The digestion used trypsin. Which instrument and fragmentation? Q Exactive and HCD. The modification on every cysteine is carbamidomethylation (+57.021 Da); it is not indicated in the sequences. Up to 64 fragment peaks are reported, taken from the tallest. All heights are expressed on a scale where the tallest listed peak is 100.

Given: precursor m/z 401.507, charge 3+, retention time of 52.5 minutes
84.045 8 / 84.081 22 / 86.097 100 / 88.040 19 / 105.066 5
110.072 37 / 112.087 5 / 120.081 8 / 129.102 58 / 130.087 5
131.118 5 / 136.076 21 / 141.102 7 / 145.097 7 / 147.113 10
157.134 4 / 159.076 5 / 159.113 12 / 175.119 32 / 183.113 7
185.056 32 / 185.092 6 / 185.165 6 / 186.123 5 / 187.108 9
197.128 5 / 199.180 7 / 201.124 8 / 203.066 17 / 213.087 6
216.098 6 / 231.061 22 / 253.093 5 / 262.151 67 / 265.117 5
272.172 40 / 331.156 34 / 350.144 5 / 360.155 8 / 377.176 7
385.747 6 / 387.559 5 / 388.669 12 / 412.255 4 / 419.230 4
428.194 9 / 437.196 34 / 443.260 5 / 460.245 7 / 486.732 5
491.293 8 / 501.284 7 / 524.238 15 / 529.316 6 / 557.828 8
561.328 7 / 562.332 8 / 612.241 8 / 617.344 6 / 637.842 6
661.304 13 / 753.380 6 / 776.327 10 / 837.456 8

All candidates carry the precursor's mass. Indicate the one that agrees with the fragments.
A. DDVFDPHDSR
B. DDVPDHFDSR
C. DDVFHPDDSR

Result: B, DDVPDHFDSR. Matches among the b and y ions: 6 for A, 10 for B and 6 for C.

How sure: 0.99
Fragment ions:
- 88.040: a1
- 110.072: immonium H
- 112.087: immonium R-17
- 120.081: immonium F
- 175.119: y1
- 203.066: a2
- 231.061: b2
- 262.151: y2
- 331.156: y5(2+)
- 350.144: int. PDH
- 360.155: y3-17
- 377.176: y3
- 388.669: y6(2+)
- 428.194: y7-18(2+)
- 437.196: y7(2+)
- 486.732: y8(2+)
- 612.241: int. PDHFD
- 661.304: y5
- 776.327: y6